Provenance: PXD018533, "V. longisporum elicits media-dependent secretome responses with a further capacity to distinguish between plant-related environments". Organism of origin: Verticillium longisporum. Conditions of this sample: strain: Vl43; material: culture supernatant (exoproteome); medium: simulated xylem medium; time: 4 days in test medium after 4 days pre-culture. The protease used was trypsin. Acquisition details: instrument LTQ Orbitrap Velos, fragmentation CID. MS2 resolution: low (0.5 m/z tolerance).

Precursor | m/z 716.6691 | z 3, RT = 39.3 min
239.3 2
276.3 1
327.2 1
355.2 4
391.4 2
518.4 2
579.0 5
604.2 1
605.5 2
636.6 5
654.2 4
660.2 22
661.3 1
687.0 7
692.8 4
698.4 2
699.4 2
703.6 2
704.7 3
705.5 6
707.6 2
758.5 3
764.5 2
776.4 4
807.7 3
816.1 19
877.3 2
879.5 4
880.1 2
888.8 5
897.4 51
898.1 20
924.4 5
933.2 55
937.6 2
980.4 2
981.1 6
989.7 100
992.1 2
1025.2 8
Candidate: VALAYDMIDHQDATNVDEK - 0.99
Modifications: none
Calculated monoisotopic mass: 2146.9841 Da
Intensity explained: 79%
Cleavages seen: 11 of 18
Order not fixed by the main ion series: D6-M7, H10-D12, T14-V16, D17-K19
Interpreted peaks:
355.2  b4
391.4  y3
518.4  b5
579.0  y10++
636.6  y11++
660.2  y17+++
687.0  b12++
692.8  y12++
705.5  y6
776.4  y7
816.1  y14++
879.5  b16++
897.4  y15++
933.2  y16++
989.7  y17++
1025.2  y18++